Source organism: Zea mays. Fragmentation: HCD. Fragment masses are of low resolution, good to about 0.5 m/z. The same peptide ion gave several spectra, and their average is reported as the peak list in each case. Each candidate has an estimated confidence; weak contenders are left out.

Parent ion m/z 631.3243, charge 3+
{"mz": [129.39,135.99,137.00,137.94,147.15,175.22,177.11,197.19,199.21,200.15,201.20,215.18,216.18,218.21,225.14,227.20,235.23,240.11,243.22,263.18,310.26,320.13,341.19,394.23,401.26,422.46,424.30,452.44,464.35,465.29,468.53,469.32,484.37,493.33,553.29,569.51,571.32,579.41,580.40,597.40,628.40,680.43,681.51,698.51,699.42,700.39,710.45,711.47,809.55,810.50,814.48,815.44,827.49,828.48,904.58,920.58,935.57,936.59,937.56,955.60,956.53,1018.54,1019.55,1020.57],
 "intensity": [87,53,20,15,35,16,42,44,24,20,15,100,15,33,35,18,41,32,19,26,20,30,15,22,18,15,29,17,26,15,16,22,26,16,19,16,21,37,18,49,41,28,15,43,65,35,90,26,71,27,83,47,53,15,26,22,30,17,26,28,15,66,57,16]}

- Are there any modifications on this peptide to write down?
  None to report.

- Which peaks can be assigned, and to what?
  y1 +K at 147.15, y2 +A at 218.21, y4 +FV at 464.35, y5 +D at 579.41, y6 +M at 710.45, y7 +V at 809.55, y8 +Q at 937.56, b5 at 484.37, b6 +L at 597.40, b7 +T at 698.51, b8 +E at 827.49, b9 +Q at 955.60, b7-H2O at 680.43, y8++ or b9-H2O++ at 469.32, b7-H2O M+1 at 681.51, y6 M+1 at 711.47, y7 M+1 at 810.50, b8 M+1 at 828.48, b9 M+1 at 956.53

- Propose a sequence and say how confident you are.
  KPGSNLTEQQVMDFVAK
Est. probability: 99%

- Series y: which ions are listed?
  y1, y2, y4, y5, y6, y7 and y8.

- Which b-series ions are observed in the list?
  b5, b6, b7, b8 and b9.